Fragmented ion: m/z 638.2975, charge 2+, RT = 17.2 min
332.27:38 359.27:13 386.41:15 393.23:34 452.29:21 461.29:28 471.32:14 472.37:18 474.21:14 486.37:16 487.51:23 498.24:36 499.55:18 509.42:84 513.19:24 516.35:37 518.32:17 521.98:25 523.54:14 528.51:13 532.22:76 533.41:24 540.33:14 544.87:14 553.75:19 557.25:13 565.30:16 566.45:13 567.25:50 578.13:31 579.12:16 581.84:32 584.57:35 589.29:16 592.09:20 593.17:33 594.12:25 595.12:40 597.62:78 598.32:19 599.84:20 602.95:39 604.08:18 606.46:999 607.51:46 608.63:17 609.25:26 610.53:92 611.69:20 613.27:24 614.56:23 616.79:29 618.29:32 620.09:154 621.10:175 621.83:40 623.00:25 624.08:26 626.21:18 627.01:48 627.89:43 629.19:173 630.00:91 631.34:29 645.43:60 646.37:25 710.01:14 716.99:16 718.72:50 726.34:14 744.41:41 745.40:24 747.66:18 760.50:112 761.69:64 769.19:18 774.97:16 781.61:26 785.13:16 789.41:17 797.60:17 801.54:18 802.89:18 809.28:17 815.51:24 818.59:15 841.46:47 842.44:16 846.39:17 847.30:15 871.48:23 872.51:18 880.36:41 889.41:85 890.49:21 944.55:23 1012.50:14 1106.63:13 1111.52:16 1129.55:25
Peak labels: 332.27 [y3 +NAK], 461.29 [y4 +E], 645.43 [y6 +LA], 760.50 [y7 +D], 889.41 [y8 +E], 509.42 [y9^2 +K], 516.35 [b4], 631.34 [b5 +D], 744.41 [b6 +L], 815.51 [b7 +A], 944.55 [b8 +E], 1129.55 [b10 +NA], 871.48 [y8-H2O], 498.24 [b4-H2O], 613.27 [b5-H2O], 629.19 [p-H2O^2], 646.37 [y6 isotope], 745.40 [b6 isotope], 761.69 [y7 isotope], 890.49 [y8 isotope]
Top candidate: (pyro)-QM(ox)KEDLAENAK (secure)
Modified residues: cyclisation to pyroglutamate on the N-terminus and oxidation on M2 | Share of listed intensity explained: 23% | Cleavages seen: 8 of 10 | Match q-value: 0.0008

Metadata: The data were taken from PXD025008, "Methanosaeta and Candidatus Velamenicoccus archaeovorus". Sample conditions: run type: fraction series; organism: Methanosaeta and Candidatus Velamenicoccus archaeovorus (enrichment culture); material: cells; medium: methanogenic medium with limonene as carbon source; extract: 10 000 S pellet (10kS cells); fraction: gel slice 02. Protease for the digest: trypsin. How were the spectra acquired? On LTQ Orbitrap Velos, using CID. Low-resolution MS/MS; allow 0.5 m/z on fragment masses.